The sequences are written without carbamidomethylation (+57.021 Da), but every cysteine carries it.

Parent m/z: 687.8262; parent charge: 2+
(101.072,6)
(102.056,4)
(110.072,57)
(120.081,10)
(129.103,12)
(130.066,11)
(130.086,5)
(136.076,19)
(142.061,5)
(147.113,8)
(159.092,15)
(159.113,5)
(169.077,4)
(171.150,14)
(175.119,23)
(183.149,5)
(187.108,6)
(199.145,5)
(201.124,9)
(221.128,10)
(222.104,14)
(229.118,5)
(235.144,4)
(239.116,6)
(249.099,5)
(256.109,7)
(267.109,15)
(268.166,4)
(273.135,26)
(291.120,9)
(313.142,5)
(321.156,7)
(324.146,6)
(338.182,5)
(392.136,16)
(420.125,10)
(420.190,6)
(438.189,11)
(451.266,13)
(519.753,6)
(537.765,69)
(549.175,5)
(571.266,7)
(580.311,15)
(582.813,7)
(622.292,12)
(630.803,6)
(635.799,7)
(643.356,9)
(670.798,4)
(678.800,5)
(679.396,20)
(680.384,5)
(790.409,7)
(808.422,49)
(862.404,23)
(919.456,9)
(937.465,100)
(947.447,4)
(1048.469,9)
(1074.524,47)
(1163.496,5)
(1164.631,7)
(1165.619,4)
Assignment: NWHEEVELYR - very high, 99%
Theoretical neutral mass: 1373.6364 Da
Precursor error: +1.0 ppm
Share of listed intensity explained: 64%
Backbone bonds with an ion: 8 of 9
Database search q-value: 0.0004
From protein: Apolipoprotein A-I (APOA1, A0A452S0P0)
Location: 130-139
Residues the ladder does not order: E5-V6
Fragment annotation: 102.06 -> immonium E, 110.07 -> immonium H, 136.08 -> immonium Y, 159.09 -> immonium W, 175.12 -> y(1), 201.12 -> internal-EV-CO, 229.12 -> internal-EV, 239.12 -> internal-HE-CO, 249.10 -> internal-HE-H2O, 267.11 -> internal-HE, 273.14 -> a(2), 321.16 -> y(2)-NH3, 324.15 -> internal-WH, 338.18 -> y(2), 438.19 -> b(3), 451.27 -> y(3), 537.77 -> y(8)^2, 580.31 -> y(4), 622.29 -> y(9)-NH3^2, 630.80 -> y(9)^2, 790.41 -> y(6)-H2O, 808.42 -> y(6), 919.46 -> y(7)-H2O, 937.47 -> y(7), 1074.52 -> y(8)

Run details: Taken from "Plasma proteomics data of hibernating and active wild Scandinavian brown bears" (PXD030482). Organism of origin: Ursus arctos arctos. Sample details: material: blood plasma (EDTA); extract: 50K MWCO filter permeate. The digesting enzyme was trypsin. These are HCD spectra acquired on Q Exactive HF.